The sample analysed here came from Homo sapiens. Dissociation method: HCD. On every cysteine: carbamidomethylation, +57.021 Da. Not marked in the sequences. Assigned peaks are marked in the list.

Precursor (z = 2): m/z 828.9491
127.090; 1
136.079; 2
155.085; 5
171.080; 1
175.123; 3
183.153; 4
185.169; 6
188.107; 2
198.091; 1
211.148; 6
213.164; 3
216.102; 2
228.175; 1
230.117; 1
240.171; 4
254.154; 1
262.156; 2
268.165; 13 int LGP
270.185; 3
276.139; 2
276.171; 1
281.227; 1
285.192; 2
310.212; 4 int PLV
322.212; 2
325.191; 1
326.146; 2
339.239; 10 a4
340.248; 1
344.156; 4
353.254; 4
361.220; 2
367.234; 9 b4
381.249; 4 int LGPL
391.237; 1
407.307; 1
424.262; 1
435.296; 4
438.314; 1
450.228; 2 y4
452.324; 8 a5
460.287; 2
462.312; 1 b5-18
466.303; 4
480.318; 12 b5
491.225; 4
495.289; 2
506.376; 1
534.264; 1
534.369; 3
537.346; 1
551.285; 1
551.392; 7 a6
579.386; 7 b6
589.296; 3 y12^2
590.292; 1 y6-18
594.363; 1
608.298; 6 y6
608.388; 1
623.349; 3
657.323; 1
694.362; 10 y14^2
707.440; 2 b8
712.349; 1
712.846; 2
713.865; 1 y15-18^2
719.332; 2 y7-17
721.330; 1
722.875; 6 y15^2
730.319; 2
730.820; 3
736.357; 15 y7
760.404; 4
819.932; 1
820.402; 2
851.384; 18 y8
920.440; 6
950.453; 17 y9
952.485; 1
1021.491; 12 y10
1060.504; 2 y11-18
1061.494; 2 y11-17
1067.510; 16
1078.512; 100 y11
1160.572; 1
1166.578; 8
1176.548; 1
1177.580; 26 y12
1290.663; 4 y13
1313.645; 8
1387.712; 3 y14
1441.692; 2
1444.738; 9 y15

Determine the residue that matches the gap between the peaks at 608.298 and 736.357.
The interval measures 128.059 and matches glutamine (Q), residue mass 128.059.

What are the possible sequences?
VLGPLVGAVDQGTSSTR
Confidence: 99%
Not ruled out: none in contention
Apparently also in the isolation window: NTQFVFCHYVVSR, charge 2, m/z 828.90; its peaks: 344.156 = b3; 361.220 = y3; 460.287 = y4; 491.225 = b4; 623.349 = y5; 760.404 = y6; 920.440 = y7; 1067.510 = y8; 1166.578 = y9; 1313.645 = y10